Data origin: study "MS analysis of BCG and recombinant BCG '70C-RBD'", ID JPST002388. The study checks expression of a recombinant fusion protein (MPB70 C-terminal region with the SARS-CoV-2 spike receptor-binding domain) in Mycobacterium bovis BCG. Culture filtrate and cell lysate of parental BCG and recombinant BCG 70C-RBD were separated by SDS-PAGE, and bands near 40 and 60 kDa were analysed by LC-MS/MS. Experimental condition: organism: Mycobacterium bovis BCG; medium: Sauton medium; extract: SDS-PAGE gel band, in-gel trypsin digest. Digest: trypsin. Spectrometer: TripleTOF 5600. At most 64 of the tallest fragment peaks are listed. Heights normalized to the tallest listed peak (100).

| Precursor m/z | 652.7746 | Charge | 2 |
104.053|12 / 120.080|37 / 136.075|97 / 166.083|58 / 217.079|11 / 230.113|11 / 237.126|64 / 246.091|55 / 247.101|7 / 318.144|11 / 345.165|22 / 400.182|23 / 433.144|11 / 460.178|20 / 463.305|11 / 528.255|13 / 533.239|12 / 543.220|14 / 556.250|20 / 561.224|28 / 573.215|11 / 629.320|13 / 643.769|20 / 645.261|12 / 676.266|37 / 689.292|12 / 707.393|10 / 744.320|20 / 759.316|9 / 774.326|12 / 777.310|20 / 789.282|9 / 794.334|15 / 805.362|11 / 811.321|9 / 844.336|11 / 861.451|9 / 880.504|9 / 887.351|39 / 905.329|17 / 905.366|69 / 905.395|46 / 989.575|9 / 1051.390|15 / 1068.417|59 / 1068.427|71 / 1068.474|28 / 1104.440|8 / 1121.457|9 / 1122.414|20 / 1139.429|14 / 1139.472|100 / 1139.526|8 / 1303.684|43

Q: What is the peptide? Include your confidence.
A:
1) MNVDTDTQYAF (99%)

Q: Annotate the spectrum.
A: 104.053 -> imm. M, 120.080 -> imm. F, 136.075 -> imm. Y, 166.083 -> y1, 217.079 -> internal DT, 230.113 -> internal TQ, 237.126 -> y2, 246.091 -> b2, 345.165 -> b3, 400.182 -> y3, 460.178 -> b4, 528.255 -> y4, 533.239 -> a5, 543.220 -> b5-H2O, 561.224 -> b5, 643.769 -> precursor-H2O(2+), 676.266 -> b6, 744.320 -> y6, 759.316 -> b7-H2O, 777.310 -> b7, 887.351 -> b8-H2O, 905.366 -> b8, 1051.390 -> b9-NH3, 1068.427 -> b9, 1121.457 -> b10-H2O, 1122.414 -> b10-NH3, 1139.472 -> b10

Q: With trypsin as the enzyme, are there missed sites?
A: It has none.